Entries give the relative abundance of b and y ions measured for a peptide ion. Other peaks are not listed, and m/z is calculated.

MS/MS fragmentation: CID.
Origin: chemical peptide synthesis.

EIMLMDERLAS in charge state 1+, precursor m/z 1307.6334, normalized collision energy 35
m/z:446.272; h:110; id:y4
m/z:487.258; h:10; id:b4
m/z:575.315; h:999; id:y5
m/z:618.299; h:10; id:b5
m/z:690.342; h:60; id:y6
m/z:821.382; h:10; id:y7
m/z:934.466; h:40; id:y8
m/z:1018.470; h:260; id:b8
m/z:1065.507; h:50; id:y9
m/z:1131.554; h:80; id:b9
m/z:1178.591; h:360; id:y10
m/z:1202.591; h:450; id:b10

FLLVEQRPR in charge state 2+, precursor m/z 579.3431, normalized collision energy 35
m/z:175.119; h:77; id:y1
m/z:261.160; h:640; id:b2
m/z:272.172; h:384; id:y2
m/z:278.669; h:307; id:y4²⁺
m/z:343.191; h:77; id:y5²⁺
m/z:374.244; h:333; id:b3
m/z:392.725; h:205; id:y6²⁺
m/z:428.273; h:102; id:y3
m/z:443.761; h:51; id:b7²⁺
m/z:449.267; h:563; id:y7²⁺
m/z:473.312; h:77; id:b4
m/z:505.809; h:282; id:y8²⁺
m/z:556.331; h:999; id:y4
m/z:602.355; h:77; id:b5
m/z:685.374; h:307; id:y5
m/z:784.442; h:256; id:y6
m/z:886.515; h:333; id:b7
m/z:897.526; h:230; id:y7
m/z:983.567; h:102; id:b8

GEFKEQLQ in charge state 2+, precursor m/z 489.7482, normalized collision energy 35
m/z:147.076; h:270; id:y1
m/z:187.071; h:320; id:b2
m/z:260.160; h:290; id:y2
m/z:334.140; h:130; id:b3
m/z:360.172; h:70; id:b6²⁺
m/z:388.219; h:50; id:y3
m/z:396.716; h:400; id:y6²⁺
m/z:416.714; h:110; id:b7²⁺
m/z:461.237; h:50; id:y7²⁺
m/z:462.235; h:130; id:b4
m/z:517.262; h:70; id:y4
m/z:591.277; h:70; id:b5
m/z:645.357; h:290; id:y5
m/z:719.336; h:340; id:b6
m/z:792.425; h:939; id:y6
m/z:832.420; h:999; id:b7

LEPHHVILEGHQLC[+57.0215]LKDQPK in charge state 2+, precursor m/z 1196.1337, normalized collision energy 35
m/z:372.224; h:50; id:y3
m/z:487.251; h:40; id:y4
m/z:614.305; h:50; id:b5
m/z:615.346; h:50; id:y5
m/z:695.865; h:20; id:b12²⁺
m/z:713.373; h:130; id:b6
m/z:726.867; h:20; id:y12²⁺
m/z:728.430; h:20; id:y6
m/z:752.407; h:10; id:b13²⁺
m/z:826.457; h:150; id:b7
m/z:832.422; h:30; id:b14²⁺
m/z:888.461; h:70; id:y7
m/z:889.485; h:30; id:y15²⁺
m/z:939.541; h:60; id:b8
m/z:953.012; h:70; id:b16²⁺
m/z:958.015; h:160; id:y16²⁺
m/z:1001.545; h:190; id:y8
m/z:1010.525; h:70; id:b17²⁺
m/z:1026.544; h:20; id:y17²⁺
m/z:1068.584; h:200; id:b9
m/z:1075.070; h:999; id:y18²⁺
m/z:1123.081; h:50; id:b19²⁺
m/z:1125.605; h:50; id:b10
m/z:1129.603; h:90; id:y9
m/z:1139.592; h:80; id:y19²⁺
m/z:1262.664; h:70; id:b11
m/z:1266.662; h:70; id:y10
m/z:1323.684; h:320; id:y11
m/z:1390.723; h:70; id:b12
m/z:1452.726; h:80; id:y12
m/z:1503.807; h:70; id:b13
m/z:1565.810; h:180; id:y13
m/z:1663.837; h:40; id:b14
m/z:1678.895; h:180; id:y14
m/z:1776.921; h:30; id:b15
m/z:1777.963; h:130; id:y15
m/z:1905.016; h:40; id:b16
m/z:1915.022; h:30; id:y16

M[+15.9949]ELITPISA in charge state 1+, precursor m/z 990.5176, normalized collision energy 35
m/z:290.171; h:20; id:y3
m/z:387.224; h:430; id:y4
m/z:390.169; h:300; id:b3
m/z:488.271; h:529; id:y5
m/z:503.253; h:200; id:b4
m/z:601.356; h:110; id:y6
m/z:604.301; h:999; id:b5
m/z:701.354; h:60; id:b6
m/z:714.440; h:70; id:y7
m/z:814.438; h:609; id:b7
m/z:901.470; h:450; id:b8

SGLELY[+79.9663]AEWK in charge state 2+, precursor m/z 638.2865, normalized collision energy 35
m/z:258.145; h:130; id:b3
m/z:333.192; h:200; id:y2
m/z:387.187; h:260; id:b4
m/z:445.196; h:10; id:y6²⁺
m/z:462.235; h:60; id:y3
m/z:500.271; h:240; id:b5
m/z:509.718; h:110; id:y7²⁺
m/z:533.272; h:220; id:y4
m/z:566.260; h:350; id:y8²⁺
m/z:594.770; h:70; id:y9²⁺
m/z:743.301; h:110; id:b6
m/z:776.302; h:999; id:y5
m/z:814.338; h:40; id:b7
m/z:889.386; h:929; id:y6
m/z:943.381; h:210; id:b8
m/z:1018.428; h:270; id:y7
m/z:1129.460; h:140; id:b9
m/z:1131.512; h:10; id:y8